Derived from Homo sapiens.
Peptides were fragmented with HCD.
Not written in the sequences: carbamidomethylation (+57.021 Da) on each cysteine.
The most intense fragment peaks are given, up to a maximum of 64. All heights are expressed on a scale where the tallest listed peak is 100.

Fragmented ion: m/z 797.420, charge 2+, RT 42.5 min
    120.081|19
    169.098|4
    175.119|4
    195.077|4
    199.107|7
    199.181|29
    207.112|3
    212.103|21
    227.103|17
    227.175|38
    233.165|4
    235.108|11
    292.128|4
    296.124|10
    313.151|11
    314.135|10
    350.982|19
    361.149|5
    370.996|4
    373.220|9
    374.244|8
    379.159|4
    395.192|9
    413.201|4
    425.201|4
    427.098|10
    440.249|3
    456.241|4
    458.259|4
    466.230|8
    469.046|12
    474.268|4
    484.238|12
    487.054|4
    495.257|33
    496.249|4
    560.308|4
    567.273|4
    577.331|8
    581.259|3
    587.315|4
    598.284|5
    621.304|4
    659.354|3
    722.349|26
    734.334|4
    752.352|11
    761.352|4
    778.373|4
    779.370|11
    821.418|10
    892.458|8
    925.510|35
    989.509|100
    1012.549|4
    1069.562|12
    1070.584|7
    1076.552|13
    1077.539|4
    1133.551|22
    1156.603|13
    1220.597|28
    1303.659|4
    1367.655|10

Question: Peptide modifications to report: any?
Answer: Yes, namely oxidation on M11.

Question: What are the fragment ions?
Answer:
175.119  y1 +R
373.220  y3 +PT
474.268  y4 +T
621.304  y5 +M(+15.99)
722.349  y6 +T
821.418  y7 +V
892.458  y8 +A
989.509  y9 +P
495.257  y9++
1076.552  y10 +S
1220.597  y12 +SG
1367.655  y13 +F
227.175  b2 +LL
374.244  b3 +F
925.510  y9-CH4SO
1012.549  y10-CH4SO
1069.562  y11-CH4SO
1156.603  y12-CH4SO
1303.659  y13-CH4SO
587.315  b6-H2O
199.181  a2
169.098  PA internal
199.107  TP internal
207.112  FS-CO internal
235.108  FS internal
292.128  FSG internal
313.151  GSPA internal
379.159  FSGS internal
120.081  F immonium

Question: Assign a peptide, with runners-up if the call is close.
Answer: LLFSGSPAVTM(+15.99)TPTR
Match probability: 0.99
Alternative assignments: none found

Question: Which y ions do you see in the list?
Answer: y1, y3, y4, y5, y6, y7, y8, y9, y10, y12 and y13.

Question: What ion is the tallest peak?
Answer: The ion y9 accounts for m/z 989.509: the last 9 residues (PAVTMTPTR), charge 1+.

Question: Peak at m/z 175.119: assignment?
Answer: The ion y1 gives the peak at m/z 175.119; it corresponds to the last residue (R), charge 1+.

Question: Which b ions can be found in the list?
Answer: b2 and b3.